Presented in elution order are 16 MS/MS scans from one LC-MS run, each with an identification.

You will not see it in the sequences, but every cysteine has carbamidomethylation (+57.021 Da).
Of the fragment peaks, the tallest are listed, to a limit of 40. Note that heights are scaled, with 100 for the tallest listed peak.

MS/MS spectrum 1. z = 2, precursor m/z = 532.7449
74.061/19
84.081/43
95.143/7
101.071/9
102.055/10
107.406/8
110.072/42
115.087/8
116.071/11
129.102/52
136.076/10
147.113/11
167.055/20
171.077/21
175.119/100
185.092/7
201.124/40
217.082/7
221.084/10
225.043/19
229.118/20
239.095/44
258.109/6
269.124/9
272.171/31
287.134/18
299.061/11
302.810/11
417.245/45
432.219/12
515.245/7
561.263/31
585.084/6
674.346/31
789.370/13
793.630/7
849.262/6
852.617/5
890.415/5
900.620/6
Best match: SSTDLEQER
Confidence: 99%
Assigned peaks: imm(T) 74.06; imm(Q) 101.07; imm(E) 102.06; y1 175.12; b3-H2O 258.11; y2-NH3 287.13; y3 432.22; y4 561.26; y5 674.35; y6 789.37; y7 890.42

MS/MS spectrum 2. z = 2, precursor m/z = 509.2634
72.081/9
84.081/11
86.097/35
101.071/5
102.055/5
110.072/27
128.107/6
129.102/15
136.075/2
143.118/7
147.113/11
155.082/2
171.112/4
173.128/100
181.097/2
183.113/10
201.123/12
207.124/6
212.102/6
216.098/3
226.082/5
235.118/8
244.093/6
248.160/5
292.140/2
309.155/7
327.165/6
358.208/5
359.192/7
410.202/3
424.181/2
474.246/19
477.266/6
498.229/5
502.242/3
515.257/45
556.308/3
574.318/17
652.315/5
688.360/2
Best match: SIENPTQTK
Confidence: 99%
Assigned peaks: imm(K-NH3) 84.08; imm(L/I) 86.10; imm(Q) 101.07; imm(E) 102.06; y1-H2O 129.10; y1 147.11; a2 173.13; b2-H2O 183.11; b2 201.12; int NP 212.10; int EN-CO 216.10; int EN-H2O 226.08; int EN 244.09; y2 248.16; int PTQ-H2O 309.16; int PTQ 327.17; y3-H2O 358.21; y3-NH3 359.19; y4 477.27; y5-H2O 556.31; y5 574.32; y6 688.36

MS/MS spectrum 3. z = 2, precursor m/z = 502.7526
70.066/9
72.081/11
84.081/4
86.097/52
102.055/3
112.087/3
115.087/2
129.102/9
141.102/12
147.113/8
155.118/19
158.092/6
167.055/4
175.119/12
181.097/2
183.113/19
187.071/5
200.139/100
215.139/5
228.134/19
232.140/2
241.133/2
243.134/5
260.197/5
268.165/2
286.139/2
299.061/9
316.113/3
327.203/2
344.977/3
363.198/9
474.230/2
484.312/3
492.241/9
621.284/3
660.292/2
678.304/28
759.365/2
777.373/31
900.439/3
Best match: NIVGEETSR
Confidence: 99%
Assigned peaks: imm(V) 72.08; imm(L/I) 86.10; imm(E) 102.06; imm(R-NH3) 112.09; y1-NH3 158.09; y1 175.12; int GE 187.07; a2 200.14; b2 228.13; int VGE 286.14; int GEE 316.11; b3 327.20; y3 363.20; y4-H2O 474.23; y4 492.24; y5 621.28; y6-H2O 660.29; y6 678.30; y7-H2O 759.37; y7 777.37

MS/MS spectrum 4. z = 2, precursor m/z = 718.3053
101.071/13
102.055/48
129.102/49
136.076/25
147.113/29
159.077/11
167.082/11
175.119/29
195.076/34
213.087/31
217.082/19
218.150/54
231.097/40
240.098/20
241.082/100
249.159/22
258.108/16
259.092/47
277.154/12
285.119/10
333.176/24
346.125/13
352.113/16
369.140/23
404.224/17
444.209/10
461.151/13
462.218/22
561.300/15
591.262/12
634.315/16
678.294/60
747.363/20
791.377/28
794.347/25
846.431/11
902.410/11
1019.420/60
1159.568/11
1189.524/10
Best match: EEEEQLSEEDAK
Confidence: 99%
Assigned peaks: imm(Q) 101.07; a1 102.06; y1-H2O 129.10; y1 147.11; int SE 217.08; y2 218.15; a2 231.10; int EQ-H2O 240.10; b2-H2O 241.08; int EQ 258.11; b2 259.09; y3 333.18; int SEE 346.13; y4-H2O 444.21; int SEED 461.15; y4 462.22; y5 591.26; y6 678.29; y7 791.38; y8-NH3 902.41

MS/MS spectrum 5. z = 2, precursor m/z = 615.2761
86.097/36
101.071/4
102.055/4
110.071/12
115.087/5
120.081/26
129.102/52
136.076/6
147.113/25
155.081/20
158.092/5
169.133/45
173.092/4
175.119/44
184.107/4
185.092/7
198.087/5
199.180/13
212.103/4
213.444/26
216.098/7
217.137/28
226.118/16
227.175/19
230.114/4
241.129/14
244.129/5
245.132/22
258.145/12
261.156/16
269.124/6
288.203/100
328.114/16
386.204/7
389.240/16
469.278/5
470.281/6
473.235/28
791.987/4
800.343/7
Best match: LMANPDDPDNK
Confidence: 99%
Assigned peaks: imm(L/I) 86.10; y1-H2O 129.10; y1 147.11; a2 217.14; y2-NH3 244.13; b2 245.13; y2 261.16; int PDD 328.11; y4 473.24; y7 800.34

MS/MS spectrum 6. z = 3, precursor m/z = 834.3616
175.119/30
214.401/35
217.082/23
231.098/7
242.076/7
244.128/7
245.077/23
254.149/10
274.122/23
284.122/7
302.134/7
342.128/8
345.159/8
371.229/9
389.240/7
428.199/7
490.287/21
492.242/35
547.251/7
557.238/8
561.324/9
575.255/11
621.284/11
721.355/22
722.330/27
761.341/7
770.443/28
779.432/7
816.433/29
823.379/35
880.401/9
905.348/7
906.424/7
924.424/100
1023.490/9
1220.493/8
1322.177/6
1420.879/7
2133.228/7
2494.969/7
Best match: DENTSDKDTVDSGNVTTTESTER
Confidence: 90%
Assigned peaks: y1 175.12; a2 217.08; int TE 231.10; int DK 244.13; b2 245.08; int VDS-H2O 284.12; int VDS 302.13; y4 492.24; y5 621.28; y6 722.33; y7 823.38; b8 905.35; y8-H2O 906.42; y8 924.42; y9 1023.49; b11 1220.49

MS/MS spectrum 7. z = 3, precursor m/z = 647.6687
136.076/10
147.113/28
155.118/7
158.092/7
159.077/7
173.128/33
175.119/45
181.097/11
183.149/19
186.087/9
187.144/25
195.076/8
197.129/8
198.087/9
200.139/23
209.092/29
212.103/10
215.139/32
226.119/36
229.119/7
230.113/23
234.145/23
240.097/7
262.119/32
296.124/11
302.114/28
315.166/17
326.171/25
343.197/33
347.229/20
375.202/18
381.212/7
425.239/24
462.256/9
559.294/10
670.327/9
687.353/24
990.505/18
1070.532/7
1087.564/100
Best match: EPSLQGNKPGFVQQQQR
Confidence: 90%
Assigned peaks: y1-NH3 158.09; y1 175.12; b2-H2O 209.09; b3-H2O 296.12; int FVQ 375.20; y4 559.29; y5-NH3 670.33; y5 687.35; y8 990.51; y9-NH3 1070.53; y9 1087.56

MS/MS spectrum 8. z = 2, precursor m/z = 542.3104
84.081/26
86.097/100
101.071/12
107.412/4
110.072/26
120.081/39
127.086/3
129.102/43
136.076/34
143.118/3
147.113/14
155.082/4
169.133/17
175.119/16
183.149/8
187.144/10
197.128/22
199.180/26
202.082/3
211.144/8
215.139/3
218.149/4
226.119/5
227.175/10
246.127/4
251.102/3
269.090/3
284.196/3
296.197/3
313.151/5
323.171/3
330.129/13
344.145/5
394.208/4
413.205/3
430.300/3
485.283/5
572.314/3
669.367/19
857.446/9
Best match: LLSTPSPVNR
Confidence: 99%
Assigned peaks: imm(L/I) 86.10; y1 175.12; a2 199.18; b2 227.18; b3-H2O 296.20; y4 485.28; y5 572.31; y6 669.37; y8 857.45

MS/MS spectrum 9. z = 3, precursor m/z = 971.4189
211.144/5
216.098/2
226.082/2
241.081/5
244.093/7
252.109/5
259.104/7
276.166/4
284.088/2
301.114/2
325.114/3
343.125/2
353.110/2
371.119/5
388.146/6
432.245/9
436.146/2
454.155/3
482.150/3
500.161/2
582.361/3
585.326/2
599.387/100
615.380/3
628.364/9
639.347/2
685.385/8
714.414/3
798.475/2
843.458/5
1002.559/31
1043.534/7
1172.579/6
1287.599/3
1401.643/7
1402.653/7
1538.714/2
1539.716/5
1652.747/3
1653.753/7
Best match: SGNEEESGNEQVNHNDEAEEDPLLTR
Confidence: 90%
Assigned peaks: int PL 211.14; int NE-CO 216.10; int NE-H2O 226.08; int NE 244.09; int NH 252.11; b3 259.10; y2 276.17; int GNE 301.11; b4-NH3 371.12; b4 388.15; b5-NH3 500.16; y5-NH3 582.36; y5 599.39; y6 714.41; y7 843.46; y9 1043.53; y10 1172.58; y11 1287.60; y12 1401.64; y12 13C 1402.65; y13 1538.71; y14 1652.75

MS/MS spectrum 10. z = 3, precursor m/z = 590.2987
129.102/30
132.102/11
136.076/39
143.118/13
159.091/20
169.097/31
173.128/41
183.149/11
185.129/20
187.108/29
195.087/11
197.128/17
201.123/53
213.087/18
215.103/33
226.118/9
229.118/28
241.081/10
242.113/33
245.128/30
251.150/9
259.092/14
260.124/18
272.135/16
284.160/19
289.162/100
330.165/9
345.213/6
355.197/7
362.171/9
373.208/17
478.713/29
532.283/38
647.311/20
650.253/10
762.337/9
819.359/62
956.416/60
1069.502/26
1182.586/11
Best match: VDLSTALIHGDDKDNR
Confidence: 99%
Assigned peaks: int LS-CO 173.13; int AL 185.13; a2 187.11; int HG 195.09; int LS 201.12; b2 215.10; int DL 229.12; int STA-H2O 242.11; int IH 251.15; int STA 260.12; y2-NH3 272.14; y2 289.16; int LSTA 373.21; y8++ 478.71; y4 532.28; y5 647.31; y6 762.34; y7 819.36; y8 956.42; y9 1069.50; y10 1182.59

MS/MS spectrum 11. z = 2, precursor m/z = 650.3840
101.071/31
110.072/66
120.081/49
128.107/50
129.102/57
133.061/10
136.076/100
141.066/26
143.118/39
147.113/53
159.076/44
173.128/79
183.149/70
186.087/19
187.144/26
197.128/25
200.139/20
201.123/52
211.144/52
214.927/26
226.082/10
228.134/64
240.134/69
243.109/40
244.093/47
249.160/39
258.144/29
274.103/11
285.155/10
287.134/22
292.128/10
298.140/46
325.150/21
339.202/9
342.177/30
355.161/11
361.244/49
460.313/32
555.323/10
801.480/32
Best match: VTGAGINQVVTLK
Confidence: 99%
Assigned peaks: imm(Q) 101.07; y1-H2O 129.10; y1 147.11; a2 173.13; int GAG 186.09; b2 201.12; b3-H2O 240.13; b3 258.14; int GIN 285.16; int TGAG 287.13; int NQV 342.18; y3 361.24; y4 460.31; y7 801.48

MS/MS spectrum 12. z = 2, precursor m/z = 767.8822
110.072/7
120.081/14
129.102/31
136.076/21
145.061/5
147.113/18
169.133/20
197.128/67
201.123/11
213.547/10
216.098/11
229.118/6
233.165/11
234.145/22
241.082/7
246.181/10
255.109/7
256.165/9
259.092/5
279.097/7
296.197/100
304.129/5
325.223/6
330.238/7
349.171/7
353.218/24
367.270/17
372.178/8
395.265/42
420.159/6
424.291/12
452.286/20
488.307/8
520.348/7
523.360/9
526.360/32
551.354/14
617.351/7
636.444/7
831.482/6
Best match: GSQESTNTLEEIVK
Confidence: 90%
Assigned peaks: y1-H2O 129.10; b2 145.06; y1 147.11; y2 246.18; b3-H2O 255.11; y4 488.31; y5 617.35; y7 831.48

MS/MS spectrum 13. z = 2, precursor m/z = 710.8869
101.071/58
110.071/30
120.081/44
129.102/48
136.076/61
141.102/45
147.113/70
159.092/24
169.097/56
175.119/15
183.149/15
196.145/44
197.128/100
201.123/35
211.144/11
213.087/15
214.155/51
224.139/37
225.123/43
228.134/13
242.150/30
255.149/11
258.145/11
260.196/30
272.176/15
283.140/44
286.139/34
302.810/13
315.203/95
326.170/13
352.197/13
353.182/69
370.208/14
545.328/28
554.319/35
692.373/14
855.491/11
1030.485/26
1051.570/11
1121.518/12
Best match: QLQYETLGDILK
Confidence: 90%
Assigned peaks: a1 101.07; y1-H2O 129.10; imm(Y) 136.08; y1 147.11; a2 214.16; b2-H2O 224.14; b2-NH3 225.12; b2 242.15; y2 260.20; int LGD 286.14; b3-H2O 352.20; b3-NH3 353.18; b3 370.21; y5 545.33; b9-H2O 1030.49; y9 1051.57

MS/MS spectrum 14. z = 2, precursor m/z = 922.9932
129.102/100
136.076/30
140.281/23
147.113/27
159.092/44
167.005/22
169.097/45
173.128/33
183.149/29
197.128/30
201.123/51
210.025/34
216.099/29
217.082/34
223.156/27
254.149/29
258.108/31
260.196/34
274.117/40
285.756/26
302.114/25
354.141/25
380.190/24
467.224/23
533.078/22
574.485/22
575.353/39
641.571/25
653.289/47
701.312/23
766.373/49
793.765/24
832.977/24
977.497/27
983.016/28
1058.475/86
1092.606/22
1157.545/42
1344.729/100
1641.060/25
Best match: LADSEHLYEVLPAFIK
Confidence: 90%
Assigned peaks: y1-H2O 129.10; imm(Y) 136.08; y1 147.11; y2 260.20; int SEH 354.14; int EHL 380.19; int SEHL 467.22; y5 575.35; b6 653.29; b7 766.37; b9 1058.48; b10 1157.55

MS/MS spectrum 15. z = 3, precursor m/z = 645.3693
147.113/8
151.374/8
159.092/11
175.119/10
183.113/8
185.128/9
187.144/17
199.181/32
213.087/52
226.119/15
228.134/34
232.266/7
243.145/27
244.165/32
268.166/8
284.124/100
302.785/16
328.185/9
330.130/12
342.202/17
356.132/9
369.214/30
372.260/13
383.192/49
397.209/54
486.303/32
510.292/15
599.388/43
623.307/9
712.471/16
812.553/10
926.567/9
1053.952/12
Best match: GVPDAIINLDDVLINKPK
Confidence: 90%
Assigned peaks: y1 147.11; y2 244.17; int PDA 284.12; int DVL 328.19; int DDV 330.13; y3 372.26; int VPDA 383.19; int PDAI 397.21; y4 486.30; int PDAII 510.29; y5 599.39; y6 712.47; y8 926.57

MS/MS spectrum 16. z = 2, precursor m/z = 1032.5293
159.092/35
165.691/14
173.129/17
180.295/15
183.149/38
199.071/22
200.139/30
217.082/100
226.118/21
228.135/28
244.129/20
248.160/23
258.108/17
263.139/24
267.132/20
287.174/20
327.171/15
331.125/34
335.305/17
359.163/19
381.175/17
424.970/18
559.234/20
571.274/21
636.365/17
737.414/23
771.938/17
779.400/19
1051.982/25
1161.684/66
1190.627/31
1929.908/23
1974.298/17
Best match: SENIDSEQPITIAASFLTK
Confidence: 90%
Assigned peaks: b2-H2O 199.07; b2 217.08; y2 248.16; b3 331.13; b5 559.23; y12-H2O++ 636.37; y7 737.41; y11 1161.68

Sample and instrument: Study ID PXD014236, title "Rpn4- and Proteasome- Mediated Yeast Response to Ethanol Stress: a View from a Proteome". Species of origin: Saccharomyces cerevisiae. Baker's yeast strains (wild type, RPN4 deletion, and reduced-proteasome PRE1 promoter mutant) were exposed briefly to ethanol. The proteomes were compared to see how the ubiquitin-proteasome system and Rpn4 shape the ethanol stress response. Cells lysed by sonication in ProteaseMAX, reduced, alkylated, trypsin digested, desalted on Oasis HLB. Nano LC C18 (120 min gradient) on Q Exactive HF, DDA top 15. Proteolytic enzyme: trypsin. Acquisition instrument: Q Exactive HF.